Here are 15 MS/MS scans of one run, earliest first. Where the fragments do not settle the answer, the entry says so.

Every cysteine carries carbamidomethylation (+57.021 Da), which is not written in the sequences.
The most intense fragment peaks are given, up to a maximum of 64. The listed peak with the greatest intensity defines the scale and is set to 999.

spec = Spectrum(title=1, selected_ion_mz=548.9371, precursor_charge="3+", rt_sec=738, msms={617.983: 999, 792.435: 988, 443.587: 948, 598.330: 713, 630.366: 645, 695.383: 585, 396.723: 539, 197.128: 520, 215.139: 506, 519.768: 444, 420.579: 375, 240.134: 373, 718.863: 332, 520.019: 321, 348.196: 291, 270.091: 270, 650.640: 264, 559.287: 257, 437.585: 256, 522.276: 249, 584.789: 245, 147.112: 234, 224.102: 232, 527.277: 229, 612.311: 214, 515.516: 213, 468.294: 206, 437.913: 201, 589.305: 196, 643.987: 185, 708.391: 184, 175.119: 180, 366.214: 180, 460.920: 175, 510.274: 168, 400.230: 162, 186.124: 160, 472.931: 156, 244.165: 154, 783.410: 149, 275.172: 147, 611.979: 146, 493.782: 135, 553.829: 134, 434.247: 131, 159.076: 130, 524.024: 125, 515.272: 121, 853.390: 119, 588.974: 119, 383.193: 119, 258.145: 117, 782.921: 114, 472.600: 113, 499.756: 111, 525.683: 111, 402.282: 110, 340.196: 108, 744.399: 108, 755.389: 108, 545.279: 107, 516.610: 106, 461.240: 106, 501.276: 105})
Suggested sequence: MSS[Phospho]PGGKKPPPTPQR (0.75); alternatively MS[Phospho]SPGGKKPPPTPQR (0.20)
The peaks do not settle the modification site.
Protein's organism: Mus musculus
Peaks accounted for, assuming the first: 175.119 = y1, 340.196 = int. PGGK, 348.196 = y6 2+, 396.723 = y7 2+, 400.230 = y3, 420.579 = y12 3+, 468.294 = int. PGGKK, 501.276 = y4, 598.330 = y5, 630.366 = y12 2+, 695.383 = y6, 708.391 = y14-H3PO4 2+, 755.389 = b8-H3PO4, 792.435 = y7

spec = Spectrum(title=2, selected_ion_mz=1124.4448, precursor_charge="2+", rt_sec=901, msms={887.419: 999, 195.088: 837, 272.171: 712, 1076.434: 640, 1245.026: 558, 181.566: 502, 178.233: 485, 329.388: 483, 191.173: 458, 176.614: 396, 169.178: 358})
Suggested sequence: GHPSAGAEEEGGS[Phospho]DGSAAEAEPR (0.35); alternatively GHPS[Phospho]AGAEEEGGSDGSAAEAEPR (0.25)
The peaks do not settle the modification site.
Peaks accounted for, assuming the first: 195.088 = b2, 272.171 = y2, 887.419 = y9

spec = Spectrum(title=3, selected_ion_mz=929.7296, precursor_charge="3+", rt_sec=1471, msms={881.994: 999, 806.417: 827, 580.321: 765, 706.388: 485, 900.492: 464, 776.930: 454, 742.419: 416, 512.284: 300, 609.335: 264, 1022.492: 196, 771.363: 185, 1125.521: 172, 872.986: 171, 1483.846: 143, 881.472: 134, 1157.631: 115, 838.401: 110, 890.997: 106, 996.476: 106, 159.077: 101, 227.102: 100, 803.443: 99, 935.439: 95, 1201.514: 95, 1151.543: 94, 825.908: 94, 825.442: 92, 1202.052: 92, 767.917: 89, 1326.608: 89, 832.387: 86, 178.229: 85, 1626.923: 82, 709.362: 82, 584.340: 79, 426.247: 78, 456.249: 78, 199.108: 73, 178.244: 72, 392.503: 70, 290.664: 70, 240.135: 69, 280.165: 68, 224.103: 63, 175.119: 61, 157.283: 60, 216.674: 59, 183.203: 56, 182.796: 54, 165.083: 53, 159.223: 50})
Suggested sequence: SAEPTREPGAEAES[Phospho]GSESEPEPGPGPR (0.55); alternatively SAEPTREPGAEAESGS[Phospho]ESEPEPGPGPR (0.35)
The peaks do not settle the modification site.
Protein's organism: Mus musculus
Peaks accounted for, assuming the first: 159.077 = b2, 175.119 = y1, 290.664 = y6 2+, 426.247 = y4, 580.321 = y6, 709.362 = y7, 771.363 = b7, 806.417 = y8, 996.476 = b10, 1022.492 = y10, 1125.521 = b11, 1151.543 = y11

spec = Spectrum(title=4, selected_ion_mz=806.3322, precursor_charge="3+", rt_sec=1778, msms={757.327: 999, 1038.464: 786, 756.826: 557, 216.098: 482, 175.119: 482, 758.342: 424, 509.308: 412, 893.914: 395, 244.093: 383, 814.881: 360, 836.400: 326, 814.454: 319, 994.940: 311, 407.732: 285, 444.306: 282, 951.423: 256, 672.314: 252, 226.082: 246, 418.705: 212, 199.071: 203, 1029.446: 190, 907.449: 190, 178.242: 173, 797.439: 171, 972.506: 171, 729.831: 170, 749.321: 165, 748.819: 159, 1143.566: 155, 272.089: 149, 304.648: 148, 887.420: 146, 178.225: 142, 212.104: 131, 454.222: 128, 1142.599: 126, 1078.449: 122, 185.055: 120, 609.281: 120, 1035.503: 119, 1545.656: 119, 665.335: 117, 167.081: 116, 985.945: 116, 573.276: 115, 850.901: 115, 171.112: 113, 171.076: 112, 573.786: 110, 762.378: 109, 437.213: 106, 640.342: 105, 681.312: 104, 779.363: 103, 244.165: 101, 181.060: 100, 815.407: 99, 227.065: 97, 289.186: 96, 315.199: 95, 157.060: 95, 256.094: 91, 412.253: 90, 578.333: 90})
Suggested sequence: NESSDSALGDS[Phospho]ESEDTGPDIRR (0.85); alternatively NESSDSALGDSES[Phospho]EDTGPDIRR (0.15)
The peaks do not settle the modification site.
Protein's organism: Mus musculus
Residues whose order the peaks leave open: N1-E2, S3-E12, S13-D15, T16-D19, I20-R21
Peaks accounted for, assuming the first: 171.112 = int. LG, 175.119 = y1, 216.098 = a2, 226.082 = b2-H2O, 227.065 = b2-NH3, 244.093 = b2, 407.732 = y7 2+, 444.306 = y3, 573.276 = y10 2+, 672.314 = y12-H3PO4 2+, 729.831 = y13-H3PO4 2+, 758.342 = y14-H3PO4 2+, 814.454 = y7, 814.881 = y15-H3PO4 2+, 893.914 = y17-H3PO4 2+, 951.423 = y18-H3PO4 2+, 994.940 = y19-H3PO4 2+, 1038.464 = y20-H3PO4 2+, 1078.449 = y20-H2O 2+

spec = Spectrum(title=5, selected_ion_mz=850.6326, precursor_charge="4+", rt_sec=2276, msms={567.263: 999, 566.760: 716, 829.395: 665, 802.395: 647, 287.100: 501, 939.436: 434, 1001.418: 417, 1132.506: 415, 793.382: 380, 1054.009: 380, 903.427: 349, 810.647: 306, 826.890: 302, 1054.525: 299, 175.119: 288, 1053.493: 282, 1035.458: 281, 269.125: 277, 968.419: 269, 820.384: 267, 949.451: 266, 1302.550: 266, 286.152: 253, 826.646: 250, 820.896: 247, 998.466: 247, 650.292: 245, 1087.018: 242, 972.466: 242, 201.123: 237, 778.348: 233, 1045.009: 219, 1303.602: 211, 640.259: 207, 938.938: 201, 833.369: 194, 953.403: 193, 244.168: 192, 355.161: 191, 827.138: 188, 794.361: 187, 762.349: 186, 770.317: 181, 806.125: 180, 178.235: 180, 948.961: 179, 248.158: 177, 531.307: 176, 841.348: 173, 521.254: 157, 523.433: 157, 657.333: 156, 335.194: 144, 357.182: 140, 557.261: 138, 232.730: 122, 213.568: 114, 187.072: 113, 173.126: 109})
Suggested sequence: ERPGS[Phospho]TGEGDLVSLRENDM[Oxidation]KPPDNTDSASTK (0.35); alternatively ERPGST[Phospho]GEGDLVSLRENDM[Oxidation]KPPDNTDSASTK (0.20)
The peaks do not settle the modification site.
Peaks accounted for, assuming the first: 248.158 = y2, 269.125 = b2-NH3, 286.152 = b2, 335.194 = y3, 566.760 = y11 2+, 567.263 = y11 2+ isotope, 939.436 = b17 2+, 968.419 = b10-H3PO4, 1035.458 = y10, 1132.506 = y11

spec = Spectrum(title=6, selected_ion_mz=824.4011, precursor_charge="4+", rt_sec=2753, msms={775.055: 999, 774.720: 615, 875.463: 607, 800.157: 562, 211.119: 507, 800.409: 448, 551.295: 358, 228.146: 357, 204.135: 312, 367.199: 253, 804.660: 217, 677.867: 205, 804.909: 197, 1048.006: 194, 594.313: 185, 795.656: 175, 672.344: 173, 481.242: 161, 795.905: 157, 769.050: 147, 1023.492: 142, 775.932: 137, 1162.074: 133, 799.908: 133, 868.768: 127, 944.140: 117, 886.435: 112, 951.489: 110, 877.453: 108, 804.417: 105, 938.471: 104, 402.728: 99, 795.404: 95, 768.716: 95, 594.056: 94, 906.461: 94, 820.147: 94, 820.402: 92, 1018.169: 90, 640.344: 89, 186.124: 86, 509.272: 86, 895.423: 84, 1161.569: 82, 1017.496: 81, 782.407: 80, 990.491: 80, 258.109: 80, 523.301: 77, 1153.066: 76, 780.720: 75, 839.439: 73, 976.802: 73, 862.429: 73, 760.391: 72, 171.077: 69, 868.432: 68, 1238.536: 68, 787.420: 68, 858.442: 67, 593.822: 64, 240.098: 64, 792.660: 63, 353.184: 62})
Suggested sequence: ARPPEPRPPSTPAPPVRDSCSS[Phospho]PPSLNYGK (0.60); alternatively ARPPEPRPPSTPAPPVRDS[Phospho]CSSPPSLNYGK (0.15); alternatively ARPPEPRPPSTPAPPVRDSCS[Phospho]SPPSLNYGK (0.15)
The peaks do not settle the modification site.
Protein's organism: Mus musculus
Peaks accounted for, assuming the first: 186.124 = y2-H2O, 204.135 = y2, 211.119 = b2-NH3, 228.146 = b2, 367.199 = y3, 402.728 = b7 2+, 481.242 = y4, 509.272 = int. PPSLN, 523.301 = a5, 551.295 = b5, 593.822 = b11 2+, 640.344 = b18 3+, 677.867 = b13 2+, 787.420 = b7-NH3, 799.908 = parent-H3PO4 4+, 820.147 = parent-NH3 4+, 820.402 = parent-NH3 4+ isotope, 858.442 = y8-NH3, 875.463 = y8, 976.802 = b27 3+, 1161.569 = b22-H3PO4 2+, 1162.074 = b22-H3PO4 2+ isotope

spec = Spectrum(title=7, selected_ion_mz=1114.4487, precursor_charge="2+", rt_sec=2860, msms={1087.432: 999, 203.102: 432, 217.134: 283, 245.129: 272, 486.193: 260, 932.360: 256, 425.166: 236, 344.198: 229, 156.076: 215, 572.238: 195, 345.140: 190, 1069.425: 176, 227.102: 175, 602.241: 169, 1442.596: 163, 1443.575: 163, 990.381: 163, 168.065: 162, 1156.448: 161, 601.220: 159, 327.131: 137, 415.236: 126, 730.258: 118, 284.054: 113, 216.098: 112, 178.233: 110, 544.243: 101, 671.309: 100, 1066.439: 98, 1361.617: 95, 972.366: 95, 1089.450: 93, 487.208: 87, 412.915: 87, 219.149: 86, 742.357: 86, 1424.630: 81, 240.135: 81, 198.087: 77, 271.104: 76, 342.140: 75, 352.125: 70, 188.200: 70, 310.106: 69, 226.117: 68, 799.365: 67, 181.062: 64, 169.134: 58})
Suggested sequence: QSEPFVASQS[Phospho]PPYEDGSADH (0.95)
Protein's organism: Mus musculus
Residues whose order the peaks leave open: Q1-S2, P4-S10, P12-Y13, G16-S17
Peaks accounted for: 156.076 = y1, 198.087 = b2-H2O, 216.098 = b2, 217.134 = int. PF-CO, 227.102 = int. EP, 245.129 = int. PF, 271.104 = y2, 327.131 = b3-H2O, 342.140 = y3, 344.198 = int. PFV, 345.140 = b3, 415.236 = int. PFVA, 425.166 = b4-NH3, 486.193 = y5, 572.238 = b5-NH3, 601.220 = y6, 602.241 = int. PPYED, 671.309 = b6-NH3, 730.258 = y7, 972.366 = y9-H2O, 990.381 = y9, 1069.425 = y10-H2O, 1087.432 = y10, 1156.448 = y11-H3PO4

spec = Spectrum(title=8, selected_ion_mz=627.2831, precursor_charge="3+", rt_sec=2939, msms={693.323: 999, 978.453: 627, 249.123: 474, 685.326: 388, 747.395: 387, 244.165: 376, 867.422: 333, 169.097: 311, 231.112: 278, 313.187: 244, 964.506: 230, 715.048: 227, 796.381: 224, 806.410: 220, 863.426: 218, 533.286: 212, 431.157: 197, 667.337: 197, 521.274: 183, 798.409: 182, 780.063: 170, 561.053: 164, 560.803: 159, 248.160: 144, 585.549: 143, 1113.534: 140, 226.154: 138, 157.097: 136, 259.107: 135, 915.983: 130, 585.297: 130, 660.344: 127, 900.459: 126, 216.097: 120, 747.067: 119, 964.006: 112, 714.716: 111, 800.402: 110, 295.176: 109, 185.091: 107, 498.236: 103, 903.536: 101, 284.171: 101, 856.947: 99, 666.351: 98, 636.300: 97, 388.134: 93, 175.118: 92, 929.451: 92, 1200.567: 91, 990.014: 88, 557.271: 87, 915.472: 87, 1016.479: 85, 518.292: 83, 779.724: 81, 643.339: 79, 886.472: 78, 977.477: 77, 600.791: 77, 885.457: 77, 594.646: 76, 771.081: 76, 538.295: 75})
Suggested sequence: TNS[Phospho]PSISPSMLSNAEHK (0.75); alternatively TNSPS[Phospho]ISPSMLSNAEHK (0.10)
The peaks do not settle the modification site.
Protein's organism: Mus musculus
Peaks accounted for, assuming the first: 216.097 = b2, 284.171 = y2, 557.271 = y10 2+, 600.791 = y11 2+, 685.326 = y6, 798.409 = y7, 929.451 = y8, 1016.479 = y9, 1113.534 = y10, 1200.567 = y11

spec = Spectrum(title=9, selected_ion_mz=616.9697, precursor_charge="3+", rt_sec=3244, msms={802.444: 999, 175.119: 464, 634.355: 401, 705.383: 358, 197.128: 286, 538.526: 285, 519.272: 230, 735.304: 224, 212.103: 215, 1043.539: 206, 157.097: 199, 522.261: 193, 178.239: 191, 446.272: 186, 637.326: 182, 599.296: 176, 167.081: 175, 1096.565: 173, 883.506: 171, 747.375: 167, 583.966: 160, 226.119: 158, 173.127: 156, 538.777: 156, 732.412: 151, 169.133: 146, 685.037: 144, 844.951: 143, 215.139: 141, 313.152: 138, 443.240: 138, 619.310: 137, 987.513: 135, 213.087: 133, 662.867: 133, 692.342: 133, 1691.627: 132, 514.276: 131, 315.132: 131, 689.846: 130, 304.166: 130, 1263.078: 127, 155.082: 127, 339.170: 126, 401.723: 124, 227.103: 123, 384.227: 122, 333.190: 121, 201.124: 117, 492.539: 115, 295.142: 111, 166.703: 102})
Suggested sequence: S[Phospho]PSLGNVPNTPASTISAR (0.85)
Protein's organism: Mus musculus
Residues whose order the peaks leave open: S1-V7, P8-T10, S13-T14, S16-A17
Peaks accounted for: 167.081 = b2-H3PO4, 175.119 = y1, 295.142 = int. PNT-H2O, 313.152 = int. PNT, 333.190 = y3, 401.723 = y8 2+, 443.240 = y9-H2O 2+, 446.272 = y4, 634.355 = y6, 637.326 = b7-H3PO4, 705.383 = y7, 735.304 = b7, 802.444 = y8, 1096.565 = y11-H2O

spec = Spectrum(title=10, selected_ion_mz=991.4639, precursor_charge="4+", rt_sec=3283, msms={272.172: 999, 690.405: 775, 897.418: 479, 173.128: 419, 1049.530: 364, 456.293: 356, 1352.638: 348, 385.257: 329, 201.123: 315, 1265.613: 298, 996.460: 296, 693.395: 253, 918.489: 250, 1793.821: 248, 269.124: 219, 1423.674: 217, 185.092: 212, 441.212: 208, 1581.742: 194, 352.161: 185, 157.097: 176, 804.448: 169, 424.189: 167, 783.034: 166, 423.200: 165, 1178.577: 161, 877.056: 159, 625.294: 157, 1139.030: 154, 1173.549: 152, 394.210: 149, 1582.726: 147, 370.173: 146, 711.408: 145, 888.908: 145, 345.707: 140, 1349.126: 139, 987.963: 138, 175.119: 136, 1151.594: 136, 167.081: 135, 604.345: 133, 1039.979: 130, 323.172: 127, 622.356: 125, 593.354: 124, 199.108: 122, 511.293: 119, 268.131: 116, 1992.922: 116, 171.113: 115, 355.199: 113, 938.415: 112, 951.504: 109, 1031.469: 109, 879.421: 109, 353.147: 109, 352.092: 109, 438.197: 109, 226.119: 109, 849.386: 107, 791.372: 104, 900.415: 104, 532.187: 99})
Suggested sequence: TVVGPSVAPGNTAPSPSS[Phospho]PTSPTPDGTASSEMNNPHAIPR (0.65); alternatively TVVGPSVAPGNTAPS[Phospho]PSSPTSPTPDGTASSEMNNPHAIPR (0.25)
The peaks do not settle the modification site.
Protein's organism: Mus musculus
Peaks accounted for, assuming the first: 157.097 = int. VG, 167.081 = int. PS-H2O, 171.113 = int. VA, 173.128 = a2, 175.119 = y1, 185.092 = int. PS, 199.108 = int. PT, 201.123 = b2, 226.119 = int. APG, 269.124 = int. PGN, 272.172 = y2, 345.707 = y6 2+, 352.092 = int. PSS[Phospho], 355.199 = int. PSVA, 370.173 = int. PGNT, 385.257 = y3, 394.210 = y7-NH3 2+, 441.212 = int. PGNTA, 456.293 = y4, 593.354 = y5, 622.356 = b7-H2O, 690.405 = y6, 693.395 = b8-H2O, 711.408 = b8, 791.372 = y15 2+, 804.448 = y7, 888.908 = y17-NH3 2+, 897.418 = y17 2+, 918.489 = y8, 987.963 = y19-NH3 2+, 996.460 = y19 2+, 1031.469 = y20-NH3 2+, 1039.979 = y20 2+, 1049.530 = y9, 1139.030 = y22 2+, 1151.594 = b13, 1173.549 = y23-H3PO4 2+, 1178.577 = y10, 1265.613 = y11, 1352.638 = y12, 1423.674 = y13, 1581.742 = y15, 1793.821 = y17

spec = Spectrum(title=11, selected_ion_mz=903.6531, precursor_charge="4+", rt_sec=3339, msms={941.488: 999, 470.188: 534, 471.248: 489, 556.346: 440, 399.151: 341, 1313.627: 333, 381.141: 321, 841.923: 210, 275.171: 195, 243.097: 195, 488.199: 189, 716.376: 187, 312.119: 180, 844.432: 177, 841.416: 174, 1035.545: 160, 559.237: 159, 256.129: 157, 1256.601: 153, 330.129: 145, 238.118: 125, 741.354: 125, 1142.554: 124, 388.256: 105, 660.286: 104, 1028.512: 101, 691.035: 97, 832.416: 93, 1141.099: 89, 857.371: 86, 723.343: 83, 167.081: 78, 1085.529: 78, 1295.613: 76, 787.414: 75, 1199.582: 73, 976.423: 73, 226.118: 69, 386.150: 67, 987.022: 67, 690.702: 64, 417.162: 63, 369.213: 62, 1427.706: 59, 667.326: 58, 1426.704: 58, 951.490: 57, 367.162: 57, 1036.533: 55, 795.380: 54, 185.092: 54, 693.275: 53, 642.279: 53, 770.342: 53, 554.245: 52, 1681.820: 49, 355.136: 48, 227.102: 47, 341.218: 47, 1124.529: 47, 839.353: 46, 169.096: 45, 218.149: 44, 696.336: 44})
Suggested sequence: [Acetyl]-AESSAATQS[Phospho]PSVSSSSSGAEPSALGGGGGSPGACPALGAK (0.65); alternatively [Acetyl]-AESSAATQSPS[Phospho]VSSSSSGAEPSALGGGGGSPGACPALGAK (0.05); alternatively [Acetyl]-AESSAATQSPSVS[Phospho]SSSSGAEPSALGGGGGSPGACPALGAK (0.05); alternatively [Acetyl]-AESSAATQSPSVSS[Phospho]SSSGAEPSALGGGGGSPGACPALGAK (0.05)
The peaks do not settle the modification site.
Protein's organism: Mus musculus
Peaks accounted for, assuming the first: 167.081 = int. PS-H2O, 169.096 = int. PA, 185.092 = int. PS, 218.149 = y2, 226.118 = int. PGA, 227.102 = int. EP, 238.118 = int. PSA-H2O, 243.097 = b2, 256.129 = int. PSA, 275.171 = y3, 312.119 = b3-H2O, 330.129 = b3, 369.213 = int. PSAL, 386.150 = int. PGAC, 388.256 = y4, 399.151 = b4-H2O, 417.162 = b4, 470.188 = b5-H2O, 471.248 = y10 2+, 488.199 = b5, 556.346 = y6, 559.237 = b6, 642.279 = b7-H2O, 660.286 = b7, 716.376 = y7, 787.414 = y8, 832.416 = y20-H2O 2+, 841.416 = y20 2+, 841.923 = y20 2+ isotope, 844.432 = y9, 857.371 = b9-H3PO4, 941.488 = y10, 1028.512 = y11, 1085.529 = y12, 1142.554 = y13, 1199.582 = y14, 1256.601 = y15, 1295.613 = y16-H2O, 1313.627 = y16, 1426.704 = y17, 1427.706 = y17 isotope, 1681.820 = y20

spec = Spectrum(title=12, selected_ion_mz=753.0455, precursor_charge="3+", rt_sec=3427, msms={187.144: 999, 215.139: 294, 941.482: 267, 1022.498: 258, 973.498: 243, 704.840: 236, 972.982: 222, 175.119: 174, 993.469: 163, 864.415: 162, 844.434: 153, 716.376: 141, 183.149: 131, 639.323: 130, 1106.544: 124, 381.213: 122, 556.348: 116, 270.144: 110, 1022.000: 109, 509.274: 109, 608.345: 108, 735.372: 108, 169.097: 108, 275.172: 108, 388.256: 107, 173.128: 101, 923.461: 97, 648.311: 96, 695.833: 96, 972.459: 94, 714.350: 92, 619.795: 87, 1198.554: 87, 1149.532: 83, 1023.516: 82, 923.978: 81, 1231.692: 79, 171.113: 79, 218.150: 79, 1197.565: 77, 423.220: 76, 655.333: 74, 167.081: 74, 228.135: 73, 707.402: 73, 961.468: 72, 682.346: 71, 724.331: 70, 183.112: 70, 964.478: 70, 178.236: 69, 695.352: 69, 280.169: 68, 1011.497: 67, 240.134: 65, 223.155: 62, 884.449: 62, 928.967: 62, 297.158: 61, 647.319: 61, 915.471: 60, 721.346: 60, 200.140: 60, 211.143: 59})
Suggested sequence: TIVSNSRTS[Phospho]PLNAEVVQYAK (0.70); alternatively TIVS[Phospho]NSRTSPLNAEVVQYAK (0.05); alternatively TIVSNSRT[Phospho]SPLNAEVVQYAK (0.05); alternatively TIVSNS[Phospho]RTSPLNAEVVQYAK (0.05)
The peaks do not settle the modification site.
Protein's organism: Mus musculus
Peaks accounted for, assuming the first: 187.144 = a2, 200.140 = y2-H2O, 215.139 = b2, 218.150 = y2, 381.213 = y3, 509.274 = y4, 608.345 = y5, 707.402 = y6, 923.461 = y17-H3PO4 2+, 928.967 = y16 2+, 972.459 = y17 2+, 1011.497 = b18-H2O 2+, 1022.000 = y18 2+, 1022.498 = y18 2+ isotope, 1231.692 = y11

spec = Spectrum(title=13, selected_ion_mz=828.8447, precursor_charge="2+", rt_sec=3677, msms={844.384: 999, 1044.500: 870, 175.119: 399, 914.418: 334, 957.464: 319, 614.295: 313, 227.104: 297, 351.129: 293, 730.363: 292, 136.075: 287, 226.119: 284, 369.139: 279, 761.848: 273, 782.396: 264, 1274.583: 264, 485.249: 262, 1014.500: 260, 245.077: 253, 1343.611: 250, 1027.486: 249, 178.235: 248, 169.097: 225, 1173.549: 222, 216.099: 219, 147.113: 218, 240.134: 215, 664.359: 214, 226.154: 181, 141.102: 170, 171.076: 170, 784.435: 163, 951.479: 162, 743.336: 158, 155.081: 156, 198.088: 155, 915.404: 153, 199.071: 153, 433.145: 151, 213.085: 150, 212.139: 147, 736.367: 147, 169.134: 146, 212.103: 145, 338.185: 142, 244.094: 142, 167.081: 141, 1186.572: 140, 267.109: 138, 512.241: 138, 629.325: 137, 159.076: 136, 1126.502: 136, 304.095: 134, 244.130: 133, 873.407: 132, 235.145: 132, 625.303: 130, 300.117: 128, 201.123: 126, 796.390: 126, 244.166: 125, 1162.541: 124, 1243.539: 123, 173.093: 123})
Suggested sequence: QSS[Phospho]TESITEEFYR (0.90)
Protein's organism: Mus musculus
Residues whose order the peaks leave open: Q1-S2
Peaks accounted for: 136.075 = imm Y, 175.119 = y1, 198.088 = b2-H2O, 199.071 = b2-NH3, 216.099 = b2, 338.185 = y2, 485.249 = y3, 614.295 = y4, 743.336 = y5, 844.384 = y6, 957.464 = y7, 1027.486 = y8-NH3, 1044.500 = y8, 1173.549 = y9, 1274.583 = y10, 1343.611 = y11-H3PO4

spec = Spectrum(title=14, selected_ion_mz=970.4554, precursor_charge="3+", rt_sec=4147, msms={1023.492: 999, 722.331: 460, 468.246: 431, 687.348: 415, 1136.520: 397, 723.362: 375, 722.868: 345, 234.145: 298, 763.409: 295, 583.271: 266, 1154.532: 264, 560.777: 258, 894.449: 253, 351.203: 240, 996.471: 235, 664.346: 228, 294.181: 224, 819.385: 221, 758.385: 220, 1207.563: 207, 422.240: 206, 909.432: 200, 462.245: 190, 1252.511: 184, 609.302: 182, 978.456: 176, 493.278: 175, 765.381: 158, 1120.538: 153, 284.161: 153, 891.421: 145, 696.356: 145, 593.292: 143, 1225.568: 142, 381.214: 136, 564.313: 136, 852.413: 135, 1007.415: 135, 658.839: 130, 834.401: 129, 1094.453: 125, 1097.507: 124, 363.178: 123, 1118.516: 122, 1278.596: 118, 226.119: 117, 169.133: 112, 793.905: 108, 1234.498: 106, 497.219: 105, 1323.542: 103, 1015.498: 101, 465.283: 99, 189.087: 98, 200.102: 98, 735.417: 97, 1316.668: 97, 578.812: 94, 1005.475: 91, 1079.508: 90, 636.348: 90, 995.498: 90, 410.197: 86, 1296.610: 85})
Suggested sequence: TSLPQHVMEPPVGAAAAGTSGSS[Phospho]LDSFSK (0.90); alternatively TSLPQHVMEPPVGAAAAGTSGS[Phospho]SLDSFSK (0.10)
The peaks do not settle the modification site.
Protein's organism: Mus musculus
Residues whose order the peaks leave open: T1-S2, L3-H6, G18-S20, G21-S23, S28-K29
Peaks accounted for, assuming the first: 189.087 = b2, 200.102 = int. GAA, 226.119 = int. PQ, 234.145 = y2, 284.161 = b3-H2O, 294.181 = int. PPV, 351.203 = int. PPVG, 363.178 = int. PQH, 381.214 = y3, 422.240 = int. PPVGA, 462.245 = int. PQHV, 468.246 = y4, 493.278 = int. PPVGAA, 497.219 = int. HVME, 560.777 = b10 2+, 583.271 = y5, 609.302 = b11 2+, 636.348 = a6, 658.839 = b12 2+, 664.346 = b6, 687.348 = b13 2+, 696.356 = y6, 722.331 = int. PQHVME, 722.868 = b14 2+, 735.417 = a7, 758.385 = b15 2+, 763.409 = b7, 765.381 = y7-H3PO4, 793.905 = b16 2+, 852.413 = y8-H3PO4, 894.449 = b8, 909.432 = y9-H3PO4, 995.498 = a9, 996.471 = y10-H3PO4, 1005.475 = b9-H2O, 1007.415 = y9, 1015.498 = b22-NH3 2+, 1023.492 = b9, 1097.507 = y11-H3PO4, 1120.538 = b10, 1154.532 = y12-H3PO4, 1225.568 = y13-H3PO4, 1234.498 = y12-H2O, 1252.511 = y12, 1296.610 = y14-H3PO4, 1316.668 = b12, 1323.542 = y13

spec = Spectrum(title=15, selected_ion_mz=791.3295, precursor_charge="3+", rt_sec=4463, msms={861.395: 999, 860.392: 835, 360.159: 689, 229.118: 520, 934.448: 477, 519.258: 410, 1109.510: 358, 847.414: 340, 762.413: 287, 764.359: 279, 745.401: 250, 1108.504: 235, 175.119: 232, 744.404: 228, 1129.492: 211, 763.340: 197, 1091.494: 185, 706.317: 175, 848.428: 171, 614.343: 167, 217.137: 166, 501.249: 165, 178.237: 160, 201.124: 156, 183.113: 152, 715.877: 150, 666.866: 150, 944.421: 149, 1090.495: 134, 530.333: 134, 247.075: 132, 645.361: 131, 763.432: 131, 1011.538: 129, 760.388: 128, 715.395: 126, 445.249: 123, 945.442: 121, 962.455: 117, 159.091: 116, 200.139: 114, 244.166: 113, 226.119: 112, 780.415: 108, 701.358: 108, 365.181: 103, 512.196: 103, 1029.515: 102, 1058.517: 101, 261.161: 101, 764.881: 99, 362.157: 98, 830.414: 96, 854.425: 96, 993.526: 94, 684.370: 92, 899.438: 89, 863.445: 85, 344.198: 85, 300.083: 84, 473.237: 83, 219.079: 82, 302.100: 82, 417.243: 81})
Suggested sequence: RQLS[Phospho]FSEDS[Phospho]DLSSDDILER (0.75); alternatively RQLSFS[Phospho]EDS[Phospho]DLSSDDILER (0.20)
The peaks do not settle the modification site.
Protein's organism: Mus musculus
Peaks accounted for, assuming the first: 175.119 = y1, 417.243 = y3, 530.333 = y4, 614.343 = b5-H3PO4, 645.361 = y5, 760.388 = y6, 830.414 = b7-H3PO4, 847.414 = y7, 934.448 = y8, 945.442 = b8-H3PO4, 1029.515 = y9-H2O

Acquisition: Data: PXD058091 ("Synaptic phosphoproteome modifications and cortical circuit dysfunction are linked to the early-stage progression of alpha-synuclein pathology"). The biological source of the sample is Mus musculus. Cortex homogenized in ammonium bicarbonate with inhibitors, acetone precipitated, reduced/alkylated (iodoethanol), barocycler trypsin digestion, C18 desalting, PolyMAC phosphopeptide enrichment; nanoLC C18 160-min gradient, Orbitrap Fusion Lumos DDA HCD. Conditions of this sample: strain: C57; material: sensorimotor cortex homogenate; treatment: alpha-synuclein preformed fibrils; time: 3 months post-injection; extract: phosphopeptide enrichment (PolyMAC). Cleaved with trypsin. Spectra were recorded on Orbitrap Fusion Lumos using HCD fragmentation.